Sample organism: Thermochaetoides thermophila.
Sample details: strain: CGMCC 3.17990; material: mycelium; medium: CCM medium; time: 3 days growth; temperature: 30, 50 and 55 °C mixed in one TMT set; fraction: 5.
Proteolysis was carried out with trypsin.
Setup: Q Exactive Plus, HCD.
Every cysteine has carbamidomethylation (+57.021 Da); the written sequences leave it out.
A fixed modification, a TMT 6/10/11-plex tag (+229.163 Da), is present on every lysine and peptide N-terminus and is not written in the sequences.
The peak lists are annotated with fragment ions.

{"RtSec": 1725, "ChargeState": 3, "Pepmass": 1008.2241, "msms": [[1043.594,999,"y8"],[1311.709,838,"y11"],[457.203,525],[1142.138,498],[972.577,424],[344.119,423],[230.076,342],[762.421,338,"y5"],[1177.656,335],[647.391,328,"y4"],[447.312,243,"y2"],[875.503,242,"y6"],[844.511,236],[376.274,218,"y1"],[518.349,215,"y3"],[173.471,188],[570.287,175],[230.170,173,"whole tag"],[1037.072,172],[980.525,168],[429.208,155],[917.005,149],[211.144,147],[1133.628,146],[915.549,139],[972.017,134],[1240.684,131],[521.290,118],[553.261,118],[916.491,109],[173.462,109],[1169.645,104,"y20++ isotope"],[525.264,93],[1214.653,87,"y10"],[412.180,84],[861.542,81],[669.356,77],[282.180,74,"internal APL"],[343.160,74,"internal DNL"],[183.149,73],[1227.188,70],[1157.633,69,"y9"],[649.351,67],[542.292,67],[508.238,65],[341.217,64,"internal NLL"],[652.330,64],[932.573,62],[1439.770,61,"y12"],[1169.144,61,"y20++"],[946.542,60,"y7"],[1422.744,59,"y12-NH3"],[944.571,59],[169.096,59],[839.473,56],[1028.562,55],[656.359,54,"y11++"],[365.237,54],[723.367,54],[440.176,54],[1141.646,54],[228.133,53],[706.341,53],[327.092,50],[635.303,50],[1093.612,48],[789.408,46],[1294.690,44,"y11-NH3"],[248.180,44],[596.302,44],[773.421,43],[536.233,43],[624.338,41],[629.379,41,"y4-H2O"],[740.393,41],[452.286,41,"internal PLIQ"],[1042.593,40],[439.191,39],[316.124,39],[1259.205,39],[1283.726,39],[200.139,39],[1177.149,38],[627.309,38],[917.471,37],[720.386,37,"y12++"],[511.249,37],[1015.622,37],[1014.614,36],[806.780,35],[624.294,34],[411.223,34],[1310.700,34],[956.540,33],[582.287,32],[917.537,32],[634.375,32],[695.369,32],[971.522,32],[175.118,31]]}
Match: NDNLLVAPLIQYQPGNPALDEAAK
Chance of being right: 99%
Mods: only the fixed ones
Elemental formula: C130[13C]8H222N32[15N]2O41
Matched intensity: 37%
Bonds covered: 13 of 23
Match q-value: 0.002
Protein: Putative FAD binding protein (CTHT_0046740, G0S9Q6)
Species: Chaetomium thermophilum
Order taken from the database: N1-L4, L5-Y12